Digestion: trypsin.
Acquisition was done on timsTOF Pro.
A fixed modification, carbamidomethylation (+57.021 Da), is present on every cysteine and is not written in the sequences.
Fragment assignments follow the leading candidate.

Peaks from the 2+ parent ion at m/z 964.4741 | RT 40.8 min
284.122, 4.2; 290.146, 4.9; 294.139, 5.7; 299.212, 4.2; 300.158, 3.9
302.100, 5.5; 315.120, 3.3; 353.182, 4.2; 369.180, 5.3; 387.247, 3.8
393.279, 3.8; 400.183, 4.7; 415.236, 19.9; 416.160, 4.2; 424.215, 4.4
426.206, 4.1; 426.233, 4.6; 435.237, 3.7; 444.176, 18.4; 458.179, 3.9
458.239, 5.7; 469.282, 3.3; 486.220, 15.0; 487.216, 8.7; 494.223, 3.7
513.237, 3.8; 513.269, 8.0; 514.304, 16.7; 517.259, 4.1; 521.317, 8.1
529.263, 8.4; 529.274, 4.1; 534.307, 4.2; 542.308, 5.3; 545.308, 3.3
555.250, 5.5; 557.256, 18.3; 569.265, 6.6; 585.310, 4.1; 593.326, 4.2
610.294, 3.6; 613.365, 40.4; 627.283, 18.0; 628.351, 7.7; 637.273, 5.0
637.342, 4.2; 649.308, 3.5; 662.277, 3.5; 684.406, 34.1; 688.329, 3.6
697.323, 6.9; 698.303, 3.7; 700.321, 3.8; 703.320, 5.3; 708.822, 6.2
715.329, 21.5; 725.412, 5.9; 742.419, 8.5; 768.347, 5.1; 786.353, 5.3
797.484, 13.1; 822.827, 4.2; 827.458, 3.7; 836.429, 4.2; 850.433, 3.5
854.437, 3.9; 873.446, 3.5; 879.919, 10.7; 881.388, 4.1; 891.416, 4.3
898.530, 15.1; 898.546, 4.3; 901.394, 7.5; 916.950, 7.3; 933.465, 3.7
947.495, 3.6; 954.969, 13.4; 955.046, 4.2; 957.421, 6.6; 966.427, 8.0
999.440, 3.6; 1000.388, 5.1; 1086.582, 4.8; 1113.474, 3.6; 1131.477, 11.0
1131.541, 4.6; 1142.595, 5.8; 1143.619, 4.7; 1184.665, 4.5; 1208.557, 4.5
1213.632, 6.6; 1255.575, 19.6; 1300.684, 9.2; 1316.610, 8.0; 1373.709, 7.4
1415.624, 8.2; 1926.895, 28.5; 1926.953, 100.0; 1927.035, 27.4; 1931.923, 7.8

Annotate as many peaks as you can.
290.146 y2+ +DR
613.365 y5+ +PLI
684.406 y6+ +A
797.484 y7+ +L
898.530 y8+ +T
1142.595 y10+ +DE
1213.632 y11+ +A
1300.684 y12+ +S
850.433 y17++
300.158 b3+ +LDA
486.220 b5+ +DA
557.256 b6+ +A
715.329 b8+ +AS
786.353 b9+ +A
901.394 b10+ +D
1131.477 b12+ +ET
610.294 b7-H2O+
697.323 b8-H2O+
768.347 b9-H2O+
1113.474 b12-H2O+
529.263 a6+
302.100 internal-DAD

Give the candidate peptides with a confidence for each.
LDADAAASADETLAPLIDR
Assignment confidence: high

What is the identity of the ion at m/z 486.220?
The signal at m/z 486.220 corresponds to b5+, namely the first 5 residues (LDADA), charge 1+.